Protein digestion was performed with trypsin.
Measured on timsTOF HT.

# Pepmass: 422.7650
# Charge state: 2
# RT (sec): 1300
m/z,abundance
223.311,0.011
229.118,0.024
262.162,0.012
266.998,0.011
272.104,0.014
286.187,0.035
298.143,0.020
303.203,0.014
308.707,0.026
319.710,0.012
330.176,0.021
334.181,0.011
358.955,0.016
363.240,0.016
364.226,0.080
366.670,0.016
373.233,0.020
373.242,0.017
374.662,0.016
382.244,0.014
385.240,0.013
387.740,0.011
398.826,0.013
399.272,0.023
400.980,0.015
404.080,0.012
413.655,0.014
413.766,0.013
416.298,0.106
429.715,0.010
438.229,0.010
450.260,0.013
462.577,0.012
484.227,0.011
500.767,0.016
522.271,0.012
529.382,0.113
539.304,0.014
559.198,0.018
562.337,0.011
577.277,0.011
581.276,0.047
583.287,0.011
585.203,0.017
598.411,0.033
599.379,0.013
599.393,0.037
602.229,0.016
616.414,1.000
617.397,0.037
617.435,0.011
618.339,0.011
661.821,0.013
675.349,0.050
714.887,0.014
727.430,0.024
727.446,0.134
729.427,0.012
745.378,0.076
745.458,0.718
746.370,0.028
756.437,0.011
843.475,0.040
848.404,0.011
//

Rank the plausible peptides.
VESLLKR
P(correct): 0.99

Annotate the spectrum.
b2 at 229.118, y2-17 at 286.187, b3-18 at 298.143, y5^2+ at 308.707, y6-18^2+ at 364.226, y6^2+ at 373.233, y3-17 at 399.272, precursor-18^2+ at 413.766, y3 at 416.298, y4 at 529.382, y5-18 at 598.411, y5-17 at 599.393, y5 at 616.414, y6-18 at 727.446, y6 at 745.458

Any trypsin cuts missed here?
The count is 1, after K6.

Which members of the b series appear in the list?
b2.

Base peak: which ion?
Assignment for m/z 616.414: y5, i.e. the last 5 residues (SLLKR), charge 1+.